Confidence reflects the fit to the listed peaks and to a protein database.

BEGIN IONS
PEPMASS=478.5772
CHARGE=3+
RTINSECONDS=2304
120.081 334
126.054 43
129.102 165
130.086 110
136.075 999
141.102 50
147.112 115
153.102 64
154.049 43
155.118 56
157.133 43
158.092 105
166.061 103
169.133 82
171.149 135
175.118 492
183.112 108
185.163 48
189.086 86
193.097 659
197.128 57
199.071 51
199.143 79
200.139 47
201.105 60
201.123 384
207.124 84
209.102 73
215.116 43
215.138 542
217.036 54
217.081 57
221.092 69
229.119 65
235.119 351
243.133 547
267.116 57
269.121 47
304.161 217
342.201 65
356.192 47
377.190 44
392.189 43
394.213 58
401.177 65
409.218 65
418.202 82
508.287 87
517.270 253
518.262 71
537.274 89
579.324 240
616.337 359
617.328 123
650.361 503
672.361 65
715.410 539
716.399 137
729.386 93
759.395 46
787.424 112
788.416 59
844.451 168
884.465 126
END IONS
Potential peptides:
* GYISEPHAAVAYR (99%)
Mods: none
Matched intensity: 35%
Protein's organism: Proteus mirabilis
Neutral mass: 1432.710 Da
Peak labels:
* 136.075 = immonium Y
* 158.092 = y1-NH3
* 175.118 = y1
* 193.097 = a2
* 221.092 = b2
* 377.190 = PHAA internal
* 392.189 = y3-NH3
* 394.213 = y7 2+
* 409.218 = y3
* 508.287 = y4
* 579.324 = y5
* 650.361 = y6
* 787.424 = y7
* 884.465 = y8

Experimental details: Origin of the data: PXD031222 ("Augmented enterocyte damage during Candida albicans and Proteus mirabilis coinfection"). The study covers Candida albicans and Proteus mirabilis HI4320. Sample conditions: strain: HI4320; medium: KBM cell culture medium; treatment: none (unconditioned medium); time: 5 h. Protease for the digest: trypsin. Instrument for these spectra: Q Exactive HF.